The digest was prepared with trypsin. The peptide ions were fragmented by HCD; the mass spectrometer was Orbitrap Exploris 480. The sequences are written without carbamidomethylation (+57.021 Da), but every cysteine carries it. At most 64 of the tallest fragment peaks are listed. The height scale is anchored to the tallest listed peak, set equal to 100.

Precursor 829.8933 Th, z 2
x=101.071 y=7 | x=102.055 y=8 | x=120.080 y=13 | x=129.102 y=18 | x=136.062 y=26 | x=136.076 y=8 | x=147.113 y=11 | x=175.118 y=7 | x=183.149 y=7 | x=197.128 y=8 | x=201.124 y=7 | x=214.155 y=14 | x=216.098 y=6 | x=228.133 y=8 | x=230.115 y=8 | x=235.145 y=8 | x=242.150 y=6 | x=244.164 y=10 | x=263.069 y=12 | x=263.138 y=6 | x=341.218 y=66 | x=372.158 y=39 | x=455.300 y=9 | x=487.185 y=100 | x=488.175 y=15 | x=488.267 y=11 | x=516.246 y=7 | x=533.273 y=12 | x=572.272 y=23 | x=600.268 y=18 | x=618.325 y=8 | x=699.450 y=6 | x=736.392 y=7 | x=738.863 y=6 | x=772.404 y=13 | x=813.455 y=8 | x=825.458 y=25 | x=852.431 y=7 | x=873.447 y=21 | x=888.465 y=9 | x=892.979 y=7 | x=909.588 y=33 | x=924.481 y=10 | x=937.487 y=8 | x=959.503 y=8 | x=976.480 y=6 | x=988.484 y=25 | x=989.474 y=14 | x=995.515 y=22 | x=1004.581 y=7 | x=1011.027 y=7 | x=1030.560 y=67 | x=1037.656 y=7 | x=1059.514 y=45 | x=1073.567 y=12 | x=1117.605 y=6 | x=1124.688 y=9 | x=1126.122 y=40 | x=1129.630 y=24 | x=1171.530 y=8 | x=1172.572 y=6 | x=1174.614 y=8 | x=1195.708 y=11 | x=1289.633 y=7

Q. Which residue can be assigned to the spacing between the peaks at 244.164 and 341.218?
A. The gap amounts to 97.054; the matching residue is proline (P) at residue mass 97.053.

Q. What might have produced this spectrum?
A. (pyro)-QLM(ox)DIADTGNIM(ox)PPK - 0.99

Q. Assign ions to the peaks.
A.
| m/z | ion |
|---|---|
| 101.071 | imm Q |
| 129.102 | y1-H2O |
| 147.113 | y1 |
| 197.128 | a2 |
| 244.164 | y2 |
| 341.218 | y3 |
| 372.158 | b3 |
| 487.185 | b4 |
| 572.272 | a5 |
| 600.268 | b5 |
| 772.404 | y7 |
| 873.447 | y8 |
| 924.481 | y9-CH4SO |
| 988.484 | y9 |
| 995.515 | y10-CH4SO |
| 1059.514 | y10 |
| 1171.530 | b11 |